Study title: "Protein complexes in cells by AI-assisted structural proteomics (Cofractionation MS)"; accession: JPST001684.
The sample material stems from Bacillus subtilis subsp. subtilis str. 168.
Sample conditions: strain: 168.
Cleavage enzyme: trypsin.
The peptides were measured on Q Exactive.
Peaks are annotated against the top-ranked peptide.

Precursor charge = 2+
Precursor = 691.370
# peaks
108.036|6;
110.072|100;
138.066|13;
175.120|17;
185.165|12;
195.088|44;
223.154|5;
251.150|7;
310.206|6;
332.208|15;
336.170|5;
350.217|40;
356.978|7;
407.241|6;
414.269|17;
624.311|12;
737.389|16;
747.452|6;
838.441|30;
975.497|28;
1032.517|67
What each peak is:
  175.120 y1 +R
  624.311 y5
  737.389 y6 +I
  838.441 y7 +T
  975.497 y8 +H
  1032.517 y9 +G
  350.217 b3 +VLH
  407.241 b4 +G
  332.208 b3-H2O
  185.165 a2
  195.088 internal HG
  223.154 internal LH-CO
  251.150 internal LH
  110.072 imm(H)
Matches:
#1 VLHGHTISQYAR: 0.99
PTMs: none
Monoisotopic mass: 1380.7262 Da
Backbone bonds with an ion: 6 of 11
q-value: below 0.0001
Protein's organism: Bacillus subtilis
Order not fixed by the main ion series: V1-H3, S8-A11